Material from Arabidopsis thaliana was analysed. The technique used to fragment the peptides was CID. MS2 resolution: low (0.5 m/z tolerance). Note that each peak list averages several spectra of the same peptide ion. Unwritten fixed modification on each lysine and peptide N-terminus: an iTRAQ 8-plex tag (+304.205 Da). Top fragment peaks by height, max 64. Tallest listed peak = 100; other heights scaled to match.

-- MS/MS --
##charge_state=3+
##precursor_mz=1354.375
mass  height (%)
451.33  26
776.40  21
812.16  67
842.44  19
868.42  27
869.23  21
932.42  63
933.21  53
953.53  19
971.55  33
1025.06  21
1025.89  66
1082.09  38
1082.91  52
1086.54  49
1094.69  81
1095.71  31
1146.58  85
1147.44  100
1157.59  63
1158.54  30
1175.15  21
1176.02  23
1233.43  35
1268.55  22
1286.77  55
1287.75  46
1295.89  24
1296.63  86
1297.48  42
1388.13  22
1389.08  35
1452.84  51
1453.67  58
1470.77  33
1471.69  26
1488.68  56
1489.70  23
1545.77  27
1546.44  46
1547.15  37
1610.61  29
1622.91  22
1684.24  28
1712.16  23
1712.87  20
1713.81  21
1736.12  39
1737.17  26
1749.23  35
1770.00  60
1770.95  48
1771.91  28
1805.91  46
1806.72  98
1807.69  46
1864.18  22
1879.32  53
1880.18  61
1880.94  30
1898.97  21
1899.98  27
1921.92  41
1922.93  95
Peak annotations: 451.33 y1 +K, 842.44 y4 +FED, 971.55 y5 +E, 1086.54 y6 +D, 1157.59 y7 +A, 1286.77 y8 +E, 1470.77 y10 +LA, 1712.87 y12 +NQ, 1770.00 y13 +G, 1898.97 y14 +E, 1094.69 b4, 776.40 b8(2+), 1622.91 b9 +A, 812.16 b9(2+), 1736.12 b10 +I, 868.42 b10(2+), 1864.18 b11 +Q, 1025.89 b12(2+) +W, 1082.09 b13(2+) +L, 1146.58 b14(2+) +E, 1175.15 b15(2+) +G, 1296.63 b17(2+) +NQ, 1388.13 b19(2+) +LA, 1452.84 b20(2+) +E, 1488.68 b21(2+) +A, 1545.77 b22(2+) +D, 1610.61 b23(2+) +E, 1684.24 b24(2+) +F, 1805.91 b26(2+) +ED, 953.53 y5-H2O, 1268.55 y8-H2O, 1095.71 b4 13C, 1158.54 y7 13C, 1287.75 y8 13C, 1471.69 y10 13C, 1713.81 y12 13C, 1737.17 b10 13C, 1770.95 y13 13C, 1899.98 y14 13C
Candidate: KIEDSIEQAIQWLEGNQLAEADEFEDK (prob. 0.99)
Mods: only the fixed ones; Molecular formula: C158[13C]21H282N43[15N]3O60; Explained intensity: 57%; Species: Arabidopsis thaliana; Order not fixed by the main ion series: K1-D4, S5-Q8, N16-Q17, L18-A19, E25-D26